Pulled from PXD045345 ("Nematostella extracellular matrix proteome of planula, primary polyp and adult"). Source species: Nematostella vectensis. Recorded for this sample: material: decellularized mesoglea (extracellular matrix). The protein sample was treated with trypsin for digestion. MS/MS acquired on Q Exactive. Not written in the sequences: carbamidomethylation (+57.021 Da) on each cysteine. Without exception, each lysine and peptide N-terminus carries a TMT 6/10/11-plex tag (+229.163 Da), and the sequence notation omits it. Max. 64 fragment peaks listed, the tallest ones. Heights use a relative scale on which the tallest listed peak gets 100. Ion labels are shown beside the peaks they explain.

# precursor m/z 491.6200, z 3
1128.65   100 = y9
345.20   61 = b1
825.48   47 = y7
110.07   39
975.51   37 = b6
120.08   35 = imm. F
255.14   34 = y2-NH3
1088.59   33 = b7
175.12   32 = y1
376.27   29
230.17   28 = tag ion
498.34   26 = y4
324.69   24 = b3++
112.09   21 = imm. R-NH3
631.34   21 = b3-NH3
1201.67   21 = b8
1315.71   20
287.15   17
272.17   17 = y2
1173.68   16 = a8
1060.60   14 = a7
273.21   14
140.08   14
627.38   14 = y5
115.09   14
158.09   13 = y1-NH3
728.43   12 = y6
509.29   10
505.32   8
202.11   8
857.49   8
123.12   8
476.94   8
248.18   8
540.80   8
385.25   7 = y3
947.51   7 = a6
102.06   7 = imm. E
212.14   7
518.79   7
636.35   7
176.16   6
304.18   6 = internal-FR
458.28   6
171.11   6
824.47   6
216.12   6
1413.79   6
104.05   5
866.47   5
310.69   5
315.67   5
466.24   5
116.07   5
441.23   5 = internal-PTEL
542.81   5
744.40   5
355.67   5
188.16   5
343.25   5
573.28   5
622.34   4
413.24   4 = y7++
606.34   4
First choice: DFRPTELLPR
How sure: 0.99
PTMs: only the fixed ones
Mass error: +2.1 ppm
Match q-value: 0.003
Neutral mass: 1471.838 Da
Termini: one end was not made by the enzyme
Residues the ladder does not order: F2-R3